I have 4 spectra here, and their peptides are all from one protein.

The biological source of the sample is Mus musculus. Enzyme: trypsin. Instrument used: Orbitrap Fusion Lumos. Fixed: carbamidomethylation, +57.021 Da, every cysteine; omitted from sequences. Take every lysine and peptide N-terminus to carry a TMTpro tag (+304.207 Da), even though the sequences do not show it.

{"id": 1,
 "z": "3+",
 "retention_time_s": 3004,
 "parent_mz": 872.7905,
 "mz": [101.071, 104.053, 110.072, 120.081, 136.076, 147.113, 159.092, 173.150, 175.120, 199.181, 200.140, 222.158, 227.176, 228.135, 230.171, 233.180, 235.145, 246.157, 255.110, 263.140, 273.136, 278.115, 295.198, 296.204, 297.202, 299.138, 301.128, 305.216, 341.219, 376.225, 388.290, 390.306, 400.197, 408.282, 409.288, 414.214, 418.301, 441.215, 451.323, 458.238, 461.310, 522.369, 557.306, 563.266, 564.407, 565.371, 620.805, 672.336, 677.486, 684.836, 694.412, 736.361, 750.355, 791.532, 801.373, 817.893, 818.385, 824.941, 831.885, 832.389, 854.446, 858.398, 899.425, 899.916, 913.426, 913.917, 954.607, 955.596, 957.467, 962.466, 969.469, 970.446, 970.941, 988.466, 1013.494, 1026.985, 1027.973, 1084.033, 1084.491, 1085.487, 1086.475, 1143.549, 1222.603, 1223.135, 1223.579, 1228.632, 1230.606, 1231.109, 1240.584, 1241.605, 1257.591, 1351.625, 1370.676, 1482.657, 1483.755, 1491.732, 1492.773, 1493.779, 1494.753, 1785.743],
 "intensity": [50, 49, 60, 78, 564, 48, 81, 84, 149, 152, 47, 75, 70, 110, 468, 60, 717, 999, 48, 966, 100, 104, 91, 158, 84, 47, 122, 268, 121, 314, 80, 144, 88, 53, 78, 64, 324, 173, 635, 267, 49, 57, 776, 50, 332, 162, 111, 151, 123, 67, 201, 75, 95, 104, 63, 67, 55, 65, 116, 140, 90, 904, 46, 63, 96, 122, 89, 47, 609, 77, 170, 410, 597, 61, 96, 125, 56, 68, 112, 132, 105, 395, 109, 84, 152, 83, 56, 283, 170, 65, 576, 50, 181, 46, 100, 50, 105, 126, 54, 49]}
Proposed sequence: LFECDRDQMYYNLLK
How sure: 0.99
Fragment annotation:
m/z 451.323: y1+
m/z 564.407: y2+
m/z 677.486: y3+
m/z 791.532: y4+
m/z 954.607: y5+
m/z 418.301: b1+
m/z 565.371: b2+
m/z 694.412: b3+
m/z 854.446: b4+
m/z 969.469: b5+
m/z 620.805: b7++
m/z 684.836: b8++
m/z 750.355: b9++
m/z 831.885: b10++
m/z 913.426: b11++
m/z 970.446: b12++
m/z 1026.985: b13++
m/z 1222.603: b7-H2O+
m/z 1223.579: b7-NH3+
m/z 1351.625: b8-NH3+
m/z 390.306: a1+
m/z 341.219: int NLL
m/z 400.197: int RDQ
m/z 101.071: immonium Q
m/z 104.053: immonium M
m/z 120.081: immonium F
m/z 136.076: immonium Y
m/z 305.216: cleaved tag
m/z 832.389: b10++ 13C
m/z 970.941: b12++ 13C

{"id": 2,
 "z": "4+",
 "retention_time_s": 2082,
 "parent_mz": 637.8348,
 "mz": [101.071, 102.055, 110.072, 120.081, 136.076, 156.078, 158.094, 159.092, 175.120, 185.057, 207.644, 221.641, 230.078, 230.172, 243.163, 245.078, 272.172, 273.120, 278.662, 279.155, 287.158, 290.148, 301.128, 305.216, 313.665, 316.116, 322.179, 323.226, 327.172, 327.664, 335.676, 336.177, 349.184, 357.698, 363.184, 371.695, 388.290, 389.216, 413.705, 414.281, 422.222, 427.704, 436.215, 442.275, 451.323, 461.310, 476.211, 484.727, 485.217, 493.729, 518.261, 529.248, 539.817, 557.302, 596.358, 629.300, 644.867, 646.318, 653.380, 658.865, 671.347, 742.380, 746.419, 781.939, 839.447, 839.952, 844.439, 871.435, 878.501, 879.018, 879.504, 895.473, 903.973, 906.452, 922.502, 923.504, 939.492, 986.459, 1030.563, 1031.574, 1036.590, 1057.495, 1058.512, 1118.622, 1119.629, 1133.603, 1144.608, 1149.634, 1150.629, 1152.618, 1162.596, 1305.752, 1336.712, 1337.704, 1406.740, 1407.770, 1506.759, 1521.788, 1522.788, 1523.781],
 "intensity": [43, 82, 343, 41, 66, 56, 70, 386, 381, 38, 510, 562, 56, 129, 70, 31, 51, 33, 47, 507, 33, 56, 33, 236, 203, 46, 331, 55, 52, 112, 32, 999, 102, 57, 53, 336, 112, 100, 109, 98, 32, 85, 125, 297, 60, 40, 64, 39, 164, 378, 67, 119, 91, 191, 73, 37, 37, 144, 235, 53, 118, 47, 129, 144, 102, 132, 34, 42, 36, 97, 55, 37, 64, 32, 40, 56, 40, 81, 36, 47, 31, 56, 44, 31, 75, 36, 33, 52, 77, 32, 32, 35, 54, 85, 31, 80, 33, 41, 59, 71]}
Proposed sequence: HDNAEDAWNLKQEVDR
How sure: 0.99
Fragment annotation:
m/z 175.120: y1+
m/z 290.148: y2+
m/z 389.216: y3+
m/z 518.261: y4+
m/z 646.318: y5+
m/z 539.817: y6++
m/z 596.358: y7++
m/z 1305.752: y8+
m/z 653.380: y8++
m/z 746.419: y9++
m/z 781.939: y10++
m/z 839.447: y11++
m/z 903.973: y12++
m/z 939.492: y13++
m/z 442.275: b1+
m/z 221.641: b1++
m/z 557.302: b2+
m/z 279.155: b2++
m/z 671.347: b3+
m/z 336.177: b3++
m/z 742.380: b4+
m/z 371.695: b4++
m/z 871.435: b5+
m/z 436.215: b5++
m/z 986.459: b6+
m/z 493.729: b6++
m/z 1057.495: b7+
m/z 529.248: b7++
m/z 158.094: y1-NH3+
m/z 273.120: y2-NH3+
m/z 644.867: y8-NH3++
m/z 327.172: b3-H2O++
m/z 327.664: b3-NH3++
m/z 363.184: b4-NH3++
m/z 427.704: b5-NH3++
m/z 484.727: b6-H2O++
m/z 485.217: b6-NH3++
m/z 414.281: a1+
m/z 230.078: int DN
m/z 245.078: int ED
m/z 316.116: int AED
m/z 101.071: immonium Q
m/z 102.055: immonium E
m/z 110.072: immonium H
m/z 159.092: immonium W
m/z 305.216: cleaved tag
m/z 839.952: y11++ 13C

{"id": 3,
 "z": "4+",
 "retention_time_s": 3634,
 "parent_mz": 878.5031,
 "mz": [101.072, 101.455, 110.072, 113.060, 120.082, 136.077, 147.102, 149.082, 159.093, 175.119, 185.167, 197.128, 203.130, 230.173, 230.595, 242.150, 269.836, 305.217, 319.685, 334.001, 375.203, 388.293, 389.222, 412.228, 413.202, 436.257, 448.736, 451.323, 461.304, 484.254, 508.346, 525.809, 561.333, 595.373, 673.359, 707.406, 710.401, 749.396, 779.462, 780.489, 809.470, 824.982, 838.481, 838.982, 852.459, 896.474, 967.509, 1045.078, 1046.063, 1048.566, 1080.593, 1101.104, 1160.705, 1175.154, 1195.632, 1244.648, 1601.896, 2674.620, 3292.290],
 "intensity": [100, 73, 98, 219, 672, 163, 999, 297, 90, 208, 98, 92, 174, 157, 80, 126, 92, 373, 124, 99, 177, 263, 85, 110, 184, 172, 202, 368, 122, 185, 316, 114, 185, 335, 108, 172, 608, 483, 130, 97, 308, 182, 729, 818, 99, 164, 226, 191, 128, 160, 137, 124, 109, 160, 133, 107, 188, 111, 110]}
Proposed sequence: MANQFALYKPVTDLFLQLVDSGK
How sure: 0.99
Fragment annotation:
m/z 451.323: y1+
m/z 508.346: y2+
m/z 595.373: y3+
m/z 710.401: y4+
m/z 809.470: y5+
m/z 525.809: y7++
m/z 436.257: b1+
m/z 749.396: b4+
m/z 896.474: b5+
m/z 967.509: b6+
m/z 1080.593: b7+
m/z 838.481: b9++
m/z 1101.104: b14++
m/z 389.222: int FLQ
m/z 413.202: int PVTD
m/z 673.359: int PVTDLF
m/z 101.072: immonium Q
m/z 120.082: immonium F
m/z 136.077: immonium Y
m/z 305.217: cleaved tag
m/z 838.982: b9++ 13C

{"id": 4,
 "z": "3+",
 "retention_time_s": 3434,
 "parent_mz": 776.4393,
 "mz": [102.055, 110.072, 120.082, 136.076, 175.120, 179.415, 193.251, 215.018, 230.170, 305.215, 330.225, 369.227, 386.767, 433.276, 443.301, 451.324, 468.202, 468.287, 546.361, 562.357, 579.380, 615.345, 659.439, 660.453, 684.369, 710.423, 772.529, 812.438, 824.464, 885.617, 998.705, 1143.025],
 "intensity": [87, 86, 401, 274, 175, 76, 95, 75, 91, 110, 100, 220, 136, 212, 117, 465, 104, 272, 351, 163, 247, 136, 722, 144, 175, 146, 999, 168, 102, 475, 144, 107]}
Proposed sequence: QLLLLLCSEENMQK
How sure: 0.99
Fragment annotation:
m/z 451.324: y1+
m/z 579.380: y2+
m/z 710.423: y3+
m/z 824.464: y4+
m/z 433.276: b1+
m/z 546.361: b2+
m/z 659.439: b3+
m/z 772.529: b4+
m/z 885.617: b5+
m/z 998.705: b6+
m/z 562.357: y2-NH3+
m/z 102.055: immonium E
m/z 305.215: cleaved tag

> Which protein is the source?
Leucine-rich PPR motif-containing protein, mitochondrial (Lrpprc, Q6PB66).

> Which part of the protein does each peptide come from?
QLLLLLCSEENMQK (683-696), HDNAEDAWNLKQEVDR (723-738), LFECDRDQMYYNLLK (948-962), MANQFALYKPVTDLFLQLVDSGK (1242-1264).

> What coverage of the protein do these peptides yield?
Covered residues: 68/1392 (5%).